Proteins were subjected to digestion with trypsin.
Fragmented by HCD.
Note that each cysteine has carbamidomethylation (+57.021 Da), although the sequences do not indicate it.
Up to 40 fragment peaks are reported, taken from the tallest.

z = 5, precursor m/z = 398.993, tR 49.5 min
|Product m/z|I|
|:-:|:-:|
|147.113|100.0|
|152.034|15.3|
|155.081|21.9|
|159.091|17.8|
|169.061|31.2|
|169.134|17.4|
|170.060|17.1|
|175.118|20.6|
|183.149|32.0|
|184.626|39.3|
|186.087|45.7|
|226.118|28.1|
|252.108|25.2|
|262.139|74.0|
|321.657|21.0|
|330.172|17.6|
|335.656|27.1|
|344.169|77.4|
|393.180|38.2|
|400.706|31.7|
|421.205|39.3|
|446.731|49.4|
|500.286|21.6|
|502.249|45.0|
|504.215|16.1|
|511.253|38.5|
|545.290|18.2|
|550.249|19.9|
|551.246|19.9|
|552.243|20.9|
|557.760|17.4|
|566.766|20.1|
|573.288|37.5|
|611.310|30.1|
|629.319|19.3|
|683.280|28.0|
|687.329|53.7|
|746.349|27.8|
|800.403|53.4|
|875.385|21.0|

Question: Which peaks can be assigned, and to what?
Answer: 147.113 is y1, 344.169 is b6++, 262.139 is y2, 687.329 is b6, 446.731 is y7++, 186.087 is b2, 502.249 is y8-H2O++, 421.205 is b8++, 511.253 is y8++, 393.180 is y3, 573.288 is b5, 169.061 is b2-NH3, 335.656 is b6-NH3++, 252.108 is int. HN, 155.081 is int. PG, 500.286 is int. ETRL, 566.766 is y9-H2O++, 550.249 is b10++, 545.290 is a5, 504.215 is y4-H2O

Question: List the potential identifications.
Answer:
- GQLHHNPGEETRLEMDK: 0.99

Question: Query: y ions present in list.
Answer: y1, y2, y3, y7 and y8.

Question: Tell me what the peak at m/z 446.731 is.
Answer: Ion y7++ is the peak at m/z 446.731: the last 7 residues (TRLEMDK), charge 2+.

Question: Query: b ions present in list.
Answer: b2, b5, b6, b8 and b10.